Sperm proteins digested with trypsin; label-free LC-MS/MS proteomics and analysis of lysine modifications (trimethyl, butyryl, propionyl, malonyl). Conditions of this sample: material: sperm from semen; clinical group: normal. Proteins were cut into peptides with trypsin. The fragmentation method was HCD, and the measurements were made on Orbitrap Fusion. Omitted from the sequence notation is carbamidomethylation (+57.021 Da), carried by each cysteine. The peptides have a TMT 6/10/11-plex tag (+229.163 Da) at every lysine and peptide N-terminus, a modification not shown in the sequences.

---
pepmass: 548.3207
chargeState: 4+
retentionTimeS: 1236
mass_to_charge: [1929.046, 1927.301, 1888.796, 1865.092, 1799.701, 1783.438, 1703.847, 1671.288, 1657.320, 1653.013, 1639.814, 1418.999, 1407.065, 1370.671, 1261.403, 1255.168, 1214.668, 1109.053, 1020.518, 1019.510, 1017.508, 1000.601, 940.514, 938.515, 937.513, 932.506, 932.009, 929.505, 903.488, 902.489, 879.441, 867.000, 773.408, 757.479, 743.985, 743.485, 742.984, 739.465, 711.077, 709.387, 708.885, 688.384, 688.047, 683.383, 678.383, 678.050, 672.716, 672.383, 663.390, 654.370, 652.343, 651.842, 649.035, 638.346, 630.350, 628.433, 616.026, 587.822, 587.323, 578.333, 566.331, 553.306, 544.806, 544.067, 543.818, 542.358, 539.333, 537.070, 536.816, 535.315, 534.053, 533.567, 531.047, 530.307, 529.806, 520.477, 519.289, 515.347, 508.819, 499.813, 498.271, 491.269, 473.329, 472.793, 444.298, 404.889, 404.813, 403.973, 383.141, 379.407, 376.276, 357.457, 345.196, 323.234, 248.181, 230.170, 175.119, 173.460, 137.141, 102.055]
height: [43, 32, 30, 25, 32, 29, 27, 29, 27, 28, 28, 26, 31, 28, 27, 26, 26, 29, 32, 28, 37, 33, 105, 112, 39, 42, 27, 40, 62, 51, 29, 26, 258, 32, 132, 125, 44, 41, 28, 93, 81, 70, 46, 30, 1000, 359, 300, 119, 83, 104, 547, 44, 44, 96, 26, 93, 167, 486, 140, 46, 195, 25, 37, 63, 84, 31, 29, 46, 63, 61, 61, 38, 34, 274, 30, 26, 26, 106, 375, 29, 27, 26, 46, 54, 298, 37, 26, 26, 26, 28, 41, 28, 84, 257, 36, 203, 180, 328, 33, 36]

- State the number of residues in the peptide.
  Number of residues: 12.

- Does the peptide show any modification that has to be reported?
  No, none.

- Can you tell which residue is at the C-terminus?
  Arginine, written R.

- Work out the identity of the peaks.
  y1 +R 175.119
y3^2+ +LK 323.234
y5^2+ +LE 444.298
y6^2+ +E 508.819
y7^2+ +D 566.331
y9^3+ +KD 535.315
y10^2+ +E 867.000
y10^3+ 578.333
y11^3+ +L 616.026
b1 +D 345.196
b3 +LE 587.323
b4^2+ +K 472.793
b5^2+ +D 530.307
b6^2+ +D 587.822
b7^2+ +E 652.343
b8^2+ +L 708.885
b9^2+ +E 773.408
b11^3+ +LK 672.716
y2-NH3 515.347
y3-NH3 628.433
y4-NH3 757.479
y6-H2O^2+ 499.813
prec-H2O^4+ 543.818
prec-NH3^4+ 544.067
immonium E 102.055
tag ion 230.170
b8^2+ 13C 709.387

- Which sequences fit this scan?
  DLEKDDELELKR, very strong